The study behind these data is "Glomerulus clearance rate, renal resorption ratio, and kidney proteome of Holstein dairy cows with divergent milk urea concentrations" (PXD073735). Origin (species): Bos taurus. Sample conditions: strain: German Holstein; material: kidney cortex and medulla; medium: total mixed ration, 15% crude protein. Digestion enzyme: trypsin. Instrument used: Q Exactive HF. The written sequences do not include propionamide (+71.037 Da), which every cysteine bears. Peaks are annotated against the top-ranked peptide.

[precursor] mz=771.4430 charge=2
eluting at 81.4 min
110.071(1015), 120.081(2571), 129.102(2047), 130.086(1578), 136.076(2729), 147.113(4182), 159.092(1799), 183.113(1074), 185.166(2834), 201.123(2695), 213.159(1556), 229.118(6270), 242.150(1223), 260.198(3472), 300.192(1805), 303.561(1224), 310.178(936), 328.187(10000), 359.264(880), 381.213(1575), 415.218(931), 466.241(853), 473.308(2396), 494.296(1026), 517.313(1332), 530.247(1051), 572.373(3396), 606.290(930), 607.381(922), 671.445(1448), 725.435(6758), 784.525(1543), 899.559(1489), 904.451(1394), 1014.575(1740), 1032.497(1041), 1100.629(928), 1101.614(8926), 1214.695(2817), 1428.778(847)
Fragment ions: 147.113 y1 +K, 260.198 y2 +L, 359.264 y3 +V, 473.308 y4 +N, 572.373 y5 +V, 671.445 y6 +V, 784.525 y7 +L, 899.559 y8 +D, 1014.575 y9 +N(+0.98), 1101.614 y10 +S, 1214.695 y11 +L, 1428.778 y13 +DV, 229.118 b2 +LD, 328.187 b3 +V, 129.102 y1-18, 130.086 y1-17, 310.178 b3-18, 201.123 a2, 300.192 a3, 185.166 VL-28 internal, 213.159 VL internal, 415.218 DVLS internal
Putative peptide: LDVLSN(+0.98)DLVVNVLK - 99%
Monoisotopic mass: 1540.8712 Da | Mass error: +0.1 ppm | Matched intensity: 68% | Residues whose order the peaks leave open: none